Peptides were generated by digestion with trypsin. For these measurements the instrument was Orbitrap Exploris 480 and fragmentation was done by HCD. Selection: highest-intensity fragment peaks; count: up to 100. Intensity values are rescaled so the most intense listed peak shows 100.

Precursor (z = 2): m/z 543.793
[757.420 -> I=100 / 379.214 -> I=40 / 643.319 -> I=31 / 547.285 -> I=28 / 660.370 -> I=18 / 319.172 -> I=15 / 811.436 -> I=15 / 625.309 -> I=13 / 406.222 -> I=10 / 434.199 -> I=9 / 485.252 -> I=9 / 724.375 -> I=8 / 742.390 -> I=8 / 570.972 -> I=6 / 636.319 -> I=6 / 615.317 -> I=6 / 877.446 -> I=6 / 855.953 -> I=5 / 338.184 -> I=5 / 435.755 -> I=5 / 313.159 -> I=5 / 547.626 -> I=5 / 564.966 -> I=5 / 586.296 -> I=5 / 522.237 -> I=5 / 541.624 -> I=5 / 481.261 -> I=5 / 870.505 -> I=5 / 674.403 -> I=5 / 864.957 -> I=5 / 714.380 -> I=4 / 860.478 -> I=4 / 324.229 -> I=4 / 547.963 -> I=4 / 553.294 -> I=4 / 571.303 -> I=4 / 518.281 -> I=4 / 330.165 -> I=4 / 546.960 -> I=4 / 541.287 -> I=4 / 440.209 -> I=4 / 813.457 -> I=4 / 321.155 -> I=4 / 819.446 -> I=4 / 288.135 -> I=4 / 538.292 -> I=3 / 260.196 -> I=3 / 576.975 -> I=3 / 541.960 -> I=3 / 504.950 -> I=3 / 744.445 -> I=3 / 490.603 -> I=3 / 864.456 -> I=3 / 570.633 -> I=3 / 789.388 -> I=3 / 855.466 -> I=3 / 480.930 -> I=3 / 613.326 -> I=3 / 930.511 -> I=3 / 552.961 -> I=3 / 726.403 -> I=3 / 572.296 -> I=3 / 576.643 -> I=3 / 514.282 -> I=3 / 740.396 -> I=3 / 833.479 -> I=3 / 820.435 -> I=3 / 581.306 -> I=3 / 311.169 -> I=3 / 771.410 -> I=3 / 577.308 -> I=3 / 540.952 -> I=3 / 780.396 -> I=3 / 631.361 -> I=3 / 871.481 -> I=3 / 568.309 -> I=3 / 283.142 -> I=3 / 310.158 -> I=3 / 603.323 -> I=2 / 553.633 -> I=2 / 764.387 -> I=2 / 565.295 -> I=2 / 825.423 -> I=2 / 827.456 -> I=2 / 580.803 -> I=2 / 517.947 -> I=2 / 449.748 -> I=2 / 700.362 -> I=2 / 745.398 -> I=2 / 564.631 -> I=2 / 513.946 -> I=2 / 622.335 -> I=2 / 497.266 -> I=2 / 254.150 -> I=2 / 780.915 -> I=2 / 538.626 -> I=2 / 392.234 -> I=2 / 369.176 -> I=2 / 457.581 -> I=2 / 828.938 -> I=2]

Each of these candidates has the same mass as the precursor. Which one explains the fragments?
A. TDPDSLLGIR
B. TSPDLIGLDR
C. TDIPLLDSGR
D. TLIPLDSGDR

TDIPLLDSGR, option C. Matches among the b and y ions: 2 for A, 1 for B, 9 for C and 1 for D.

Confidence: firm
Fragment annotation: 319.172 (y3), 434.199 (y4), 547.285 (y5), 660.370 (y6), 757.420 (y7), 379.214 (y7^2), 870.505 (y8), 435.755 (y8^2), 330.165 (b3), 740.396 (y7-NH3), 324.229 (int(IPL))